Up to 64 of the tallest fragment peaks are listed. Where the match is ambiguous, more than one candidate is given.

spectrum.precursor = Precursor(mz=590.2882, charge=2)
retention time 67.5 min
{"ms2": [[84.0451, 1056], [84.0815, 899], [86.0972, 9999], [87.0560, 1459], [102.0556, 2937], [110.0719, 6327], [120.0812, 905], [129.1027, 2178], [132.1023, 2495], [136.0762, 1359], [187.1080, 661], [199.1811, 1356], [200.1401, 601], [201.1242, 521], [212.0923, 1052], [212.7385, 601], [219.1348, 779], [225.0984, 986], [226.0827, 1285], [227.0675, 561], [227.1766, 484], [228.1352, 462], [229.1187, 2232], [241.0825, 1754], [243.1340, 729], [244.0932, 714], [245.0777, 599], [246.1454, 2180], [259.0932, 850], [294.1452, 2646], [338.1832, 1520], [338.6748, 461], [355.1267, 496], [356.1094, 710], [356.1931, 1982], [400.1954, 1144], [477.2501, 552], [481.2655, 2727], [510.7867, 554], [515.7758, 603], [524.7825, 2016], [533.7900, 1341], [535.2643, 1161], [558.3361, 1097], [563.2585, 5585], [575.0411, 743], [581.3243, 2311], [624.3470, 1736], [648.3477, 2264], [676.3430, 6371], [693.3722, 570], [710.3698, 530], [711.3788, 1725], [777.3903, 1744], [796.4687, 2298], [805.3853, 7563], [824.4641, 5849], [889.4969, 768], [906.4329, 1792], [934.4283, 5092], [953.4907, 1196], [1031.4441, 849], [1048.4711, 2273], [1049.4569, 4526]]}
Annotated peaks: imm. L/I (86.0972), b_6+ (805.3853), b_5+ (676.3430), b_4+ (563.2585), b_7+ (934.4283), imm. E (102.0556), y_1+ (132.1023), b_8+ (1048.4711), a_5+ (648.3477), y_2-NH3+ (229.1187), y_2+ (246.1454), a_7+ (906.4329), a_6+ (777.3903), imm. N (87.0560), imm. Y (136.0762), a_4+ (535.2643), b_3+ (400.1954), imm. E-H2O (84.0451), b_8-NH3+ (1031.4441), y_2-H2O+ (228.1352), b_5++ (338.6748)
Interpretation: RENYLEENL (high, 99%)
Molecular formula: C50H78N14O19; Calculated monoisotopic mass: 1178.5568 Da; Bond coverage: 6 of 8; From protein: ATP-dependent RNA helicase DHX30 (DHX30, Q7L2E3); Protein positions: 958-966; Observed mass: 1178.562 Da; Residues the ladder does not order: R1-N3

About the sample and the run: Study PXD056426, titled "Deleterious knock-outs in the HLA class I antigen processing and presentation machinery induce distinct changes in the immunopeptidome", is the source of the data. The sample derives from Homo sapiens. HLA-I complexes immunoprecipitated with cross-linked W6/32 antibody from 10^8 cells, C18 desalting, iRT spike-in; Easy-nLC 1200 with 450 mm C18 column, 120 min gradient, Q Exactive HF-X, DDA Top20 and DIA. Experimental condition: strain: HAP1; material: cultured cells; extract: HLA class I immunopeptides (W6/32 immunoprecipitation). The spectra come from peptides that were not subjected to protease digestion. For these spectra the fragmentation method was HCD.